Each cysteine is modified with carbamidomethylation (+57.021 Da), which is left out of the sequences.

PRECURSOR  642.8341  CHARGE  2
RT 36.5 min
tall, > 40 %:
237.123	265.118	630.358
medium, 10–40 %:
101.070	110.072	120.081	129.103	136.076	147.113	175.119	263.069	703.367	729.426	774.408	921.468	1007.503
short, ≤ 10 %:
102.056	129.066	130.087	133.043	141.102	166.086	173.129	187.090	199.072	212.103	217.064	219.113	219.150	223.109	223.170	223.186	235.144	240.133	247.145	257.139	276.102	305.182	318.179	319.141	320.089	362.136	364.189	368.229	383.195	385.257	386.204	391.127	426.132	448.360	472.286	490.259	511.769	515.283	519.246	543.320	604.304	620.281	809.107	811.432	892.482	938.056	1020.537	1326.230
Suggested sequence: TYVFAVNGQTGK
Match confidence: very strong
Modified residues: none
Chemical formula: C58H89N15O18
Monoisotopic mass: 1283.6510 Da
Stretches of unproven order: T1-Y2, G8-Q9, T10-G11
Fragment matches: Imm-Q = 101.07; Imm-F = 120.08; y1-18 = 129.10; y1-17 = 130.09; Imm-Y = 136.08; y1 = 147.11; internal FA = 219.11; internal VF-28 = 219.15; a2 = 237.12; internal VF = 247.15; b2 = 265.12; y3 = 305.18; internal VFA = 318.18; b3 = 364.19; y5 = 490.26; y6 = 604.30; y7 = 703.37; y8 = 774.41; y9 = 921.47; y10 = 1020.54

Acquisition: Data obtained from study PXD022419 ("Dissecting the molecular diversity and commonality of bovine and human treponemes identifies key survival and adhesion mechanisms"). Conditions of this sample: organism: Treponema pedis; material: cell pellet. Enzyme used for proteolysis: trypsin. Acquisition was done on Q Exactive.